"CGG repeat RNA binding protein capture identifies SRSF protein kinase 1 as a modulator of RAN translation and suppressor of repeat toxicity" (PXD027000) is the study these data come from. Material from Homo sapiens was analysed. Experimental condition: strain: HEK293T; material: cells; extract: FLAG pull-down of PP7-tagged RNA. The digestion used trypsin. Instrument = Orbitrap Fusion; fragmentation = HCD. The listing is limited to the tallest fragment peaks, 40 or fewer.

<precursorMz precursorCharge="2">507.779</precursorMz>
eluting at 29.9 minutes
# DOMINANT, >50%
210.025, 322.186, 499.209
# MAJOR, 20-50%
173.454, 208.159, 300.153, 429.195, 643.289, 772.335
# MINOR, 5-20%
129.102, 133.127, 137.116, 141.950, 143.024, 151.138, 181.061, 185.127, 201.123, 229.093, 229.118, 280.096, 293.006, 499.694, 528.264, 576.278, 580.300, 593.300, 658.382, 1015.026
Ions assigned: 208.159 -> y2; 201.123 -> a2; 658.382 -> y6; 576.278 -> b5-NH3; 133.127 -> y1-H2O; 593.300 -> b5; 151.138 -> y1; 229.118 -> b2
Possible sequences:
#1 VEQHVVDGK(+4.03) - confident, 99%
Calculated monoisotopic mass: 1013.5444 Da
Share of listed intensity explained: 20%
Cleavages seen: 5 of 8
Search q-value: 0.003
Protein: RNA-splicing ligase RtcB homolog (RTCB, Q9Y3I0)
Position in protein: 358-366
Measured neutral mass: 1013.543 Da